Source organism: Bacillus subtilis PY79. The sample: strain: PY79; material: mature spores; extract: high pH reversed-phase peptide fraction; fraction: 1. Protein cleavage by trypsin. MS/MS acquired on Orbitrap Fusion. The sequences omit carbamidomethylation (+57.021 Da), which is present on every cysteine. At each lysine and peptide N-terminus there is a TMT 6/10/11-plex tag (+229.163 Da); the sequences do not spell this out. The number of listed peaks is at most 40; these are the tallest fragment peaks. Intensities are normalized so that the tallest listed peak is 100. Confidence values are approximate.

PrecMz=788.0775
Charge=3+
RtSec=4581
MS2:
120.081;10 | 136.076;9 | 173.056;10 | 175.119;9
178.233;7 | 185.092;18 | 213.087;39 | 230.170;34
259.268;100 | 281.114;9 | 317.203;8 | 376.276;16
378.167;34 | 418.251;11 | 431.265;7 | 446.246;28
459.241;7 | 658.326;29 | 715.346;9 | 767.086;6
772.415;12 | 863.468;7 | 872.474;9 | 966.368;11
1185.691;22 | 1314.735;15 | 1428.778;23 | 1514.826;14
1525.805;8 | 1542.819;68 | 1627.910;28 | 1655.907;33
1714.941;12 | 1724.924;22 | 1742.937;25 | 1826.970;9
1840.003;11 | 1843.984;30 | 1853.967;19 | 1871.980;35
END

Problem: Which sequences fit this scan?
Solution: SEPDGIKENNLSELPDF, probability 0.99

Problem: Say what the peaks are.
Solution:
  120.08 F immonium
  173.06 int(DG)
  185.09 int(PD-CO)
  213.09 int(PD)
  230.17 whole tag
  281.11 y2
  317.20 b1
  378.17 y3
  418.25 a2
  446.25 b2
  658.33 b4
  715.35 b5
  1185.69 b7
  1314.74 b8
  1428.78 b9
  1514.83 a10
  1525.81 b10-NH3
  1542.82 b10
  1627.91 a11
  1655.91 b11
  1714.94 a12
  1724.92 b12-H2O
  1742.94 b12
  1843.98 a13
  1853.97 b13-H2O
  1871.98 b13

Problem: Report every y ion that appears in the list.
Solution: y2 and y3.

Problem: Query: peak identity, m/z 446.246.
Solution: The ion b2 accounts for m/z 446.246: the first 2 residues (SE), charge 1+.

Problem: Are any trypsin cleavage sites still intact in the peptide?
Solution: 1 altogether: after K7.